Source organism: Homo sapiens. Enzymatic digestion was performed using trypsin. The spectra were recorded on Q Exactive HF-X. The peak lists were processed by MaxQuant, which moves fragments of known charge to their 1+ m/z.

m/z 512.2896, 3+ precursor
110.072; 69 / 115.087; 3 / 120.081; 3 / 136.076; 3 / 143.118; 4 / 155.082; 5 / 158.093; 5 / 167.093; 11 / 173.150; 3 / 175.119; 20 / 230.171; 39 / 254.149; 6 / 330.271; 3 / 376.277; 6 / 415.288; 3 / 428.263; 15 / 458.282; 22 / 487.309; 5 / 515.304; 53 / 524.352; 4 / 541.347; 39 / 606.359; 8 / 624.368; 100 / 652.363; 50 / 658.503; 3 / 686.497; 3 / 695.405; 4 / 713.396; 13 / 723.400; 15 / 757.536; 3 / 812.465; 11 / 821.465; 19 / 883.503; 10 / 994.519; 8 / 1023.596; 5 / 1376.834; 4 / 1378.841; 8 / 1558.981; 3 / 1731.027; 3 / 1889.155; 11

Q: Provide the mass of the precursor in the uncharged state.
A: In daltons, 1533.847, from (m/z − 1.00728) × 3.

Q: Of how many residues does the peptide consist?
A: 12 amino acid residues.

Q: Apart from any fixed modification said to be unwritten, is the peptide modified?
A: The answer is yes: a TMT 6/10/11-plex tag on the N-terminus and succinylation on K1.

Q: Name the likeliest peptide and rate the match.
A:
#1 [+229.1629]-K[+100.0160]GHAVGDIPGVR: 90%

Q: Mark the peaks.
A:
175.12 → y1
428.26 → y4
541.35 → y5
713.40 → y7
812.47 → y8
883.50 → y9
458.28 → b1
515.30 → b2
652.36 → b3
723.40 → b4
994.52 → b7
158.09 → y1-NH3
487.31 → a2
624.37 → a3
695.41 → a4
155.08 → internal PG
254.15 → internal PGV
110.07 → H immonium
230.17 → whole tag

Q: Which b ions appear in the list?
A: b1, b2, b3, b4 and b7.

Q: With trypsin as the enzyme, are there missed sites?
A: Missed sites: 0.